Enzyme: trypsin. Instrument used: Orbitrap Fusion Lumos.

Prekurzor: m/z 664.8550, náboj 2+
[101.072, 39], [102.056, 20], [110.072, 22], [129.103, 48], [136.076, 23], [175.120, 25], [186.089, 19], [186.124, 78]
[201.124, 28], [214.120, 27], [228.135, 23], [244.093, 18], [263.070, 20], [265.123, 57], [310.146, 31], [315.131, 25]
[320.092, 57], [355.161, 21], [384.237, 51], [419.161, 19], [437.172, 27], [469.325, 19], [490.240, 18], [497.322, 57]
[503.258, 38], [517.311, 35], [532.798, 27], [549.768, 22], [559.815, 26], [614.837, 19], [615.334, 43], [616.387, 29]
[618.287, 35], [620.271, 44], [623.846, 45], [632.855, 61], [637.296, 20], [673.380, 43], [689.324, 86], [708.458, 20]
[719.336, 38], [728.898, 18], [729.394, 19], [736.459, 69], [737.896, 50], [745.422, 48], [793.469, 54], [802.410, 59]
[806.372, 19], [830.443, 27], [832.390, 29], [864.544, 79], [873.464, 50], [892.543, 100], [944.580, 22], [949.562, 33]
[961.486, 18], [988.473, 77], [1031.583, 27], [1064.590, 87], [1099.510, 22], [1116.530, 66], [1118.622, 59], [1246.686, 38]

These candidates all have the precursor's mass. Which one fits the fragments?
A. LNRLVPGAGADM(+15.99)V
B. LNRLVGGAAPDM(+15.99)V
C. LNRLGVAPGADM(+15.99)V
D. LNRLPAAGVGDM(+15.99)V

Candidate D: LNRLPAAGVGDM(+15.99)V.

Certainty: firm, 99%
Annotated peaks: [(265.123, "y2"), (437.172, "y4"), (832.390, "y9"), (228.135, "b2"), (384.237, "b3"), (497.322, "b4"), (793.469, "b8"), (892.543, "b9"), (949.562, "b10"), (1064.590, "b11"), (532.798, "b11²⁺"), (201.124, "y2-CH4SO"), (419.161, "y4-H2O"), (469.325, "a4"), (864.544, "a9"), (632.855, "prec-CH4SO²⁺"), (214.120, "GVG internal"), (320.092, "GDM(+15.99) internal")]